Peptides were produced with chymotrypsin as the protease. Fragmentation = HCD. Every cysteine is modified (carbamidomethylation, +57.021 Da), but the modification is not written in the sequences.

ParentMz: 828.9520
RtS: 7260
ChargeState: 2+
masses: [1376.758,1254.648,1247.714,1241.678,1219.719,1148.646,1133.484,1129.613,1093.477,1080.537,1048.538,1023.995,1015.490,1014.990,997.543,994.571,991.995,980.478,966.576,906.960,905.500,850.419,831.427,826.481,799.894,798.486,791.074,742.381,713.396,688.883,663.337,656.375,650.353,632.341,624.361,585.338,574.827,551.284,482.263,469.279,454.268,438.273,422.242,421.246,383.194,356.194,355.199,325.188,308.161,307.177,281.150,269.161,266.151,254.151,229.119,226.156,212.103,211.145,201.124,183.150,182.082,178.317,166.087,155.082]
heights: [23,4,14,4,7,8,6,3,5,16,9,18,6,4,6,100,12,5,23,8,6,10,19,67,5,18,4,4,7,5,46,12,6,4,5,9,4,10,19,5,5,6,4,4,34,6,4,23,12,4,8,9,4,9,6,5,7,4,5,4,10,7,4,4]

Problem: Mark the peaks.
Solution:
y1+ +Y 182.082
y2+ +V 281.150
y6+ 663.337
y8+ +PA 831.427
b5+ 585.338
b6+ +A 656.375
b7+ +G 713.396
b8+ +L 826.481
b10+ +PA 994.571
b12+ +PG 1148.646
b12++ 574.827
b13+ +V 1247.714
b13++ 624.361
b14+ +E 1376.758
b14++ 688.883
a8+ 798.486
a10+ 966.576
a13+ 1219.719
int(PG) 155.082
int(LP-CO) 183.150
int(DL-CO) 201.124
int(LP) 211.145
int(DL) 229.119
int(PGV) 254.151
int(PAP) 266.151
int(APGV) 325.188
int(PGVE) 383.194
int(PAPGV) 422.242
int(PGVEV) 482.263
int(PAPGVE) 551.284

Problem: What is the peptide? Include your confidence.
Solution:
  SRDLLAGLPAPGVEVY [99%]

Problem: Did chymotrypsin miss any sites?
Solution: After L4 and L5; 2 in total.